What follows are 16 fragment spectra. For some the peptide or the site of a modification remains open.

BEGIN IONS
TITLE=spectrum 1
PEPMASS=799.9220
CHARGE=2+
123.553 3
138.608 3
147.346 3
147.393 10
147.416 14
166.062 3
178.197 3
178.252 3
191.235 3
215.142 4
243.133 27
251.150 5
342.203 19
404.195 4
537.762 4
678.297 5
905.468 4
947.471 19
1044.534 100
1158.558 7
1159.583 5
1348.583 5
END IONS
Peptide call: IEVVNPPTSASASQAK, 90%
Elemental formula: C68H115N19O25
Matched intensity: 70%
Peak assignments:
947.471  y10
1044.534  y11 +P
1158.558  y12 +N
243.133  b2 +IE
342.203  b3 +V
215.142  a2

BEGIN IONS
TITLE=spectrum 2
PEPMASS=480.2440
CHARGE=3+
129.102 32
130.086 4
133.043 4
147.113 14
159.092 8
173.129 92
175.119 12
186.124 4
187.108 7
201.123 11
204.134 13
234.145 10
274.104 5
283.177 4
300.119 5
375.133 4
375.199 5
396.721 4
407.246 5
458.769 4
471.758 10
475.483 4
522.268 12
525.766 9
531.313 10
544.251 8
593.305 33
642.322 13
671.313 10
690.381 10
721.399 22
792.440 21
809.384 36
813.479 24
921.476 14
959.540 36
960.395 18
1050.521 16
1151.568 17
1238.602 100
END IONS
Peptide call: SISTEEAKAFAER, 99%
Elemental formula: C61H99N17O23
Matched intensity: 55%
Peak assignments:
175.119  y1 +R
375.199  y3 +AE
522.268  y4 +F
593.305  y5 +A
721.399  y6 +K
792.440  y7 +A
396.721  y7²⁺
921.476  y8 +E
1050.521  y9 +E
525.766  y9²⁺
1151.568  y10 +T
1238.602  y11 +S
201.123  b2 +SI
173.129  a2

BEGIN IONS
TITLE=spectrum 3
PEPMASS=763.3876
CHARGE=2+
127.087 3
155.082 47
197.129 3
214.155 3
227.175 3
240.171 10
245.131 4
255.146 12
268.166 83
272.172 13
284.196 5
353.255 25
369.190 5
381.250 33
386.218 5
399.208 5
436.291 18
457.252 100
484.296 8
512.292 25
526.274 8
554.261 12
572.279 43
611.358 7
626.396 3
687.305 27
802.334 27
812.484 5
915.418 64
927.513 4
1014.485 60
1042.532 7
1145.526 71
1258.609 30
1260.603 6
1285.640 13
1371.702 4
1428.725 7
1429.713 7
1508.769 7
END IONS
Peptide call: EMDIPIESVISHR, 85%
Elemental formula: C65H108N18O22S
Matched intensity: 20%
Peak assignments:
399.208  y3 +SHR
512.292  y4 +I
611.358  y5 +V
915.418  b8
1014.485  b9 +V

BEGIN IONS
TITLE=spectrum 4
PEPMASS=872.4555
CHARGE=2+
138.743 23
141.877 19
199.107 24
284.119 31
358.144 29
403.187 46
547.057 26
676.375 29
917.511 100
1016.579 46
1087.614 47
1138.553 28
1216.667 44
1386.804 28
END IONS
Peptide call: MPEGLEAVLQEMGIVK, 90%
Elemental formula: C76H130N18O24S2
Matched intensity: 57%
Peak assignments:
676.375  y6
917.511  y8 +LQ
1016.579  y9 +V
1087.614  y10 +A
1216.667  y11 +E
358.144  b3 +MPE

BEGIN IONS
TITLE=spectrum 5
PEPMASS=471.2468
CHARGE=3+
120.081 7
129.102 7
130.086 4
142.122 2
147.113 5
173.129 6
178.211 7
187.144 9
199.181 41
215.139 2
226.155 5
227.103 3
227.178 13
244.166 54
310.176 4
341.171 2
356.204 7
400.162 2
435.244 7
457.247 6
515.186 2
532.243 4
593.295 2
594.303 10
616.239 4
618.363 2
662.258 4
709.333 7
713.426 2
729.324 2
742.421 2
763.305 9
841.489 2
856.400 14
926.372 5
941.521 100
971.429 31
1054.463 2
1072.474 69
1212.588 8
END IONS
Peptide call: ILITDFDHFYK, 99%
Elemental formula: C69H98N14O18
Matched intensity: 49%
Peak assignments:
147.113  y1 +K
310.176  y2 +Y
457.247  y3 +F
594.303  y4 +H
709.333  y5 +D
856.400  y6 +F
971.429  y7 +D
1072.474  y8 +T
227.178  b2 +IL
129.102  y1-H2O
130.086  y1-NH3
1054.463  y8-H2O
199.181  a2
187.144  internal IT-CO
215.139  internal IT
400.162  internal FDH
515.186  internal DFDH
120.081  Imm-F

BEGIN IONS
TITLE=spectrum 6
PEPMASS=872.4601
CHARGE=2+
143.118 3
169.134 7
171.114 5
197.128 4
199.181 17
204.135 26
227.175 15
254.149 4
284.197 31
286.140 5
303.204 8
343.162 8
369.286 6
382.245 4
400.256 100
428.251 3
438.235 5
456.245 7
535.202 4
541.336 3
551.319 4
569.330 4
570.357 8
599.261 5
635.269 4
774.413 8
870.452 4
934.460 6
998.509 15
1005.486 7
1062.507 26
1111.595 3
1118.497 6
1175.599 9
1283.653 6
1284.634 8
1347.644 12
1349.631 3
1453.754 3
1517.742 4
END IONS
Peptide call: ILGLGDLGAC(cam)GM(ox)GIPVGK, 99%
Elemental formula: C75H130N20O23S2
Matched intensity: 85%
Peak assignments:
204.135  y2 +GK
303.204  y3 +V
400.256  y4 +P
570.357  y6 +GI
774.413  y8 +GM(ox)
1005.486  y10 +AC(cam)
1062.507  y11 +G
1175.599  y12 +L
1347.644  y14 +GD
1517.742  y16 +GL
227.175  b2 +IL
284.197  b3 +G
569.330  b6 +LGD
382.245  y4-H2O
870.452  y9-CH4SO
998.509  y11-CH4SO
1111.595  y12-CH4SO
1453.754  y16-CH4SO
551.319  b6-H2O
199.181  a2
541.336  a6
143.118  internal LG-CO
169.134  internal PV-CO
171.114  internal LG
197.128  internal PV
254.149  internal PVG
286.140  internal LGD
343.162  internal GLGD

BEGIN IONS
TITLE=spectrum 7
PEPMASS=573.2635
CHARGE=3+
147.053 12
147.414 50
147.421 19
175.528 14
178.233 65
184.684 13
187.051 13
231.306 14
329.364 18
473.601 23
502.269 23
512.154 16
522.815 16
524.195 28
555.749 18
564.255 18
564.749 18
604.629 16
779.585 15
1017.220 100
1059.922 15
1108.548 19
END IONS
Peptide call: DLSQFGESM(ox)VISC(cam)TK, 60%
Peak assignments:
564.255  y10²⁺
555.749  y10-NH3²⁺

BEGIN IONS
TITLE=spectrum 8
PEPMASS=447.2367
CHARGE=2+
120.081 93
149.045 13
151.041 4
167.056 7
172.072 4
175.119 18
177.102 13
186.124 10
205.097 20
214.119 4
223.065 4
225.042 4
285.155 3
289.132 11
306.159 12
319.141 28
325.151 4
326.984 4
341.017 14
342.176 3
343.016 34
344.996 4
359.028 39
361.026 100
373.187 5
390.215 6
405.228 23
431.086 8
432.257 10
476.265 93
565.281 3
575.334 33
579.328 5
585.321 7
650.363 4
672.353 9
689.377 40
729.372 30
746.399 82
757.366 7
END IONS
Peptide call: FGNVAVMR, 99%
Elemental formula: C39H64N12O10S
Matched intensity: 65%
Peak assignments:
175.119  y1 +R
306.159  y2 +M
405.228  y3 +V
476.265  y4 +A
575.334  y5 +V
689.377  y6 +N
746.399  y7 +G
205.097  b2 +FG
319.141  b3 +N
289.132  y2-NH3
672.353  y6-NH3
729.372  y7-NH3
177.102  a2
172.072  internal GN
186.124  internal NV-CO
214.119  internal NV
285.155  internal NVA
342.176  internal GNVA
120.081  Imm-F

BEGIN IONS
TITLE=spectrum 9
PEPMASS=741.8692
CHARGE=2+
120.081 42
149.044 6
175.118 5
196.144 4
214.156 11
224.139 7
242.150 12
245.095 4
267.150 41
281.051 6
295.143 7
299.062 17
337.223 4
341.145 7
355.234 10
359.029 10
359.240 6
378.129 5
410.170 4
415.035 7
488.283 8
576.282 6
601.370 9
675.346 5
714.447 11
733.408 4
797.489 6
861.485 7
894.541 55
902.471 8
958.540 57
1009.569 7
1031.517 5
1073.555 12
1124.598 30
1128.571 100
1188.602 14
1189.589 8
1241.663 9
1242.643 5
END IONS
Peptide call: FFDDPM(ox)LLELAR, 99%
Elemental formula: C68H103N15O20S
Matched intensity: 56%
Peak assignments:
175.118  y1 +R
359.240  y3 +LA
488.283  y4 +E
601.370  y5 +L
714.447  y6 +L
861.485  y7 +M(ox)
958.540  y8 +P
1073.555  y9 +D
1188.602  y10 +D
295.143  b2 +FF
410.170  b3 +D
797.489  y7-CH4SO
894.541  y8-CH4SO
1009.569  y9-CH4SO
1124.598  y10-CH4SO
267.150  a2
378.129  internal FDD
120.081  Imm-F

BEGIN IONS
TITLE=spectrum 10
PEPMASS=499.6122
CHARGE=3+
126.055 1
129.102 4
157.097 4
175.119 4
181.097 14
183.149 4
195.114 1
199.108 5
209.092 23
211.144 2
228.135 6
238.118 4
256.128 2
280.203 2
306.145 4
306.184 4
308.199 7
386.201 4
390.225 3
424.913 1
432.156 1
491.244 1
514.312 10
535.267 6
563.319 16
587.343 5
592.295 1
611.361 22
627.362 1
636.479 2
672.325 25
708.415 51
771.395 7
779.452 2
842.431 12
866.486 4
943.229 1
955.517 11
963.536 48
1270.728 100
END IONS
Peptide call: EPPPLPSAPPPNKR, 99%
Elemental formula: C68H109N19O19
Matched intensity: 77%
Peak assignments:
175.119  y1 +R
514.312  y4 +PNK
611.361  y5 +P
306.184  y5²⁺
708.415  y6 +P
779.452  y7 +A
390.225  y7²⁺
866.486  y8 +S
963.536  y9 +P
587.343  y11²⁺ +PL
1270.728  y12 +P
209.092  b2-H2O
306.145  b3-H2O
771.395  b8-H2O
199.108  a2
183.149  internal PL-CO
195.114  internal PP
211.144  internal PL
238.118  internal PSA-H2O
256.128  internal PSA
308.199  internal PPL
563.319  internal PPLPSA

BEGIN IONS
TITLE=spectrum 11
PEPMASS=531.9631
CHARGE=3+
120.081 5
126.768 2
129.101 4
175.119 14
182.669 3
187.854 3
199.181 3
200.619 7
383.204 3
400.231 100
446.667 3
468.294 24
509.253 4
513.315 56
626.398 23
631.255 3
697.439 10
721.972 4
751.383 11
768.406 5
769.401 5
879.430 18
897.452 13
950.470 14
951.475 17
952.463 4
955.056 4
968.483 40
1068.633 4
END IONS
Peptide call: EFIHLEQAILPQR, 99%
Elemental formula: C73H116N20O20
Matched intensity: 78%
Peak assignments:
175.119  y1 +R
400.231  y3 +PQ
200.619  y3²⁺
513.315  y4 +L
626.398  y5 +I
697.439  y6 +A
897.452  b7
968.483  b8 +A
383.204  y3-NH3
509.253  b4-H2O
751.383  b6-H2O
879.430  b7-H2O
950.470  b8-H2O
120.081  Imm-F

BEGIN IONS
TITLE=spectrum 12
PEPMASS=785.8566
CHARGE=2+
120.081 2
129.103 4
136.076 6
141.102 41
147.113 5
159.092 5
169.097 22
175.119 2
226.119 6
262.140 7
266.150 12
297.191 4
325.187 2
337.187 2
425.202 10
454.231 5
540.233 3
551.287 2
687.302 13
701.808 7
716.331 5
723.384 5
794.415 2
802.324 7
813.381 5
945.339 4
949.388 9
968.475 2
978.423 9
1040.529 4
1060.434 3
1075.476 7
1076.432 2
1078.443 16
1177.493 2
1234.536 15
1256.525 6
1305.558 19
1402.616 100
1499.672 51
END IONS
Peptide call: APPAGVEFDFDYDK, 99%
Elemental formula: C73H99N15O24
Matched intensity: 85%
Peak assignments:
147.113  y1 +K
262.140  y2 +D
425.202  y3 +Y
540.233  y4 +D
687.302  y5 +F
802.324  y6 +D
949.388  y7 +F
1078.443  y8 +E
1177.493  y9 +V
1234.536  y10 +G
1305.558  y11 +A
1402.616  y12 +P
701.808  y12²⁺
1499.672  y13 +P
169.097  b2 +AP
266.150  b3 +P
337.187  b4 +A
129.103  y1-H2O
1060.434  y8-H2O
141.102  a2
226.119  internal PAG
325.187  internal PAGV
454.231  internal PAGVE
120.081  Imm-F
136.076  Imm-Y

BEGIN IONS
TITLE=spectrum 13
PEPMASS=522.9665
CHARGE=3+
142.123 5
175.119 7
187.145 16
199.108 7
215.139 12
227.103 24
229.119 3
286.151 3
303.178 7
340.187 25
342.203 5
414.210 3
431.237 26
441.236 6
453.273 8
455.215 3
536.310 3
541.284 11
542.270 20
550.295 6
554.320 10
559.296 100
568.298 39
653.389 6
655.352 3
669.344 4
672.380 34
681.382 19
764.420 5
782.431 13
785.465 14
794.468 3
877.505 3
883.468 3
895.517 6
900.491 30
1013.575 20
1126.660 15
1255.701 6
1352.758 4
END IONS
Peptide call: ITPEIIDLIQQQR, 99%
Elemental formula: C69H119N19O22
Matched intensity: 95%
Peak assignments:
175.119  y1 +R
303.178  y2 +Q
431.237  y3 +Q
559.296  y4 +Q
672.380  y5 +I
785.465  y6 +L
900.491  y7 +D
1013.575  y8 +I
1126.660  y9 +I
1255.701  y10 +E
1352.758  y11 +P
215.139  b2 +IT
441.236  b4 +PE
554.320  b5 +I
782.431  b7 +ID
895.517  b8 +L
286.151  y2-NH3
414.210  y3-NH3
541.284  y4-H2O
542.270  y4-NH3
655.352  y5-NH3
883.468  y7-NH3
536.310  b5-H2O
764.420  b7-H2O
877.505  b8-H2O
187.145  a2
199.108  internal TP
227.103  internal PE
229.119  internal ID
340.187  internal PEI
342.203  internal IID
453.273  internal PEII
568.298  internal PEIID
681.382  internal PEIIDL

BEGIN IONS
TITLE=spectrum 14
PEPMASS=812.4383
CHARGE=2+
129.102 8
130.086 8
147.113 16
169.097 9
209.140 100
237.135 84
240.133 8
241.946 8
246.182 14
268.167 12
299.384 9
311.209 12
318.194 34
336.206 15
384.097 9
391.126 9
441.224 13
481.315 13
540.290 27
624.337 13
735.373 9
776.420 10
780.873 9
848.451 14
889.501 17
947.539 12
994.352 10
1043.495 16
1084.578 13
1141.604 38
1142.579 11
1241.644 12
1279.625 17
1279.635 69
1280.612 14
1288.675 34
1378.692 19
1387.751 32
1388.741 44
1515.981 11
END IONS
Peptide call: HVVFGHVISGMDVVK, 99%
Elemental formula: C74H118N20O19S
Matched intensity: 65%
Peak assignments:
147.113  y1 +K
246.182  y2 +V
735.373  y7
848.451  y8 +I
947.539  y9 +V
1084.578  y10 +H
1141.604  y11 +G
1288.675  y12 +F
1387.751  y13 +V
237.135  b2 +HV
336.206  b3 +V
540.290  b5 +FG
776.420  b7 +HV
889.501  b8 +I
1279.625  b12
1378.692  b13 +V
129.102  y1-H2O
130.086  y1-NH3
318.194  b3-H2O
209.140  a2
391.126  internal SGMD
441.224  internal VFGH

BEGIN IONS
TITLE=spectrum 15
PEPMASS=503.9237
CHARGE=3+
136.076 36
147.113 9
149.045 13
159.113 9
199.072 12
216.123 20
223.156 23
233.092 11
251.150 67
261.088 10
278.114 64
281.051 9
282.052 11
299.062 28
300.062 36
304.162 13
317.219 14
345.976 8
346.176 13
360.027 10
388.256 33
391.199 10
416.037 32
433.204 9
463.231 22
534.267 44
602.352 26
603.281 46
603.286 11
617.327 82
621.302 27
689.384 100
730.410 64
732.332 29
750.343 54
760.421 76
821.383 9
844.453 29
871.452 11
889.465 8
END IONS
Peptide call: HLPDASEASVDAGLK, 99%
Elemental formula: C64H104N18O24
Matched intensity: 50%
Peak assignments:
147.113  y1 +K
317.219  y3 +GL
159.113  y3²⁺
388.256  y4 +A
602.352  y6 +VD
689.384  y7 +S
760.421  y8 +A
889.465  y9 +E
251.150  b2 +HL
463.231  b4 +PD
534.267  b5 +A
621.302  b6 +S
750.343  b7 +E
821.383  b8 +A
871.452  y9-H2O
603.286  b6-H2O
732.332  b7-H2O
223.156  a2

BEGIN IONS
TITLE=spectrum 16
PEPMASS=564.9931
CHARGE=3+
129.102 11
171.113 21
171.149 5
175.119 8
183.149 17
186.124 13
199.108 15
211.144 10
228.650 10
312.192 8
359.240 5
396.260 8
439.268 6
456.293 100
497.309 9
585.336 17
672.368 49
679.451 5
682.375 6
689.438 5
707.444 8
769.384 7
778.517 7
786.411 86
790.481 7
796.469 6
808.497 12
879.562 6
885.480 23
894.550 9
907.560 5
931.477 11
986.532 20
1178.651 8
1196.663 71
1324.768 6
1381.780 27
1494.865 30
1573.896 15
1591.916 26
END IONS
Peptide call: TPIGKPLTVNSEPLAR, 99%
Elemental formula: C75H129N21O23
Matched intensity: 93%
Peak assignments:
175.119  y1 +R
359.240  y3 +LA
456.293  y4 +P
228.650  y4²⁺
585.336  y5 +E
672.368  y6 +S
786.411  y7 +N
885.480  y8 +V
986.532  y9 +T
1196.663  y11 +PL
1324.768  y12 +K
1381.780  y13 +G
1494.865  y14 +I
1591.916  y15 +P
796.469  y15²⁺
199.108  b2 +TP
312.192  b3 +I
497.309  b5 +GK
707.444  b7 +PL
808.497  b8 +T
907.560  b9 +V
439.268  y4-NH3
769.384  y7-NH3
1178.651  y11-H2O
1573.896  y15-H2O
689.438  b7-H2O
790.481  b8-H2O
171.113  a2
679.451  a7
879.562  a9
183.149  internal PI-CO
186.124  internal GK
211.144  internal PI
396.260  internal PIGK

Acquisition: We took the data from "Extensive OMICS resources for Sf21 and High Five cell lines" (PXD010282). Organisms in this study: Spodoptera frugiperda and Trichoplusia ni. Digestion of the proteins employed trypsin. Fragments with a clear isotope pattern were recalculated as singly charged ions.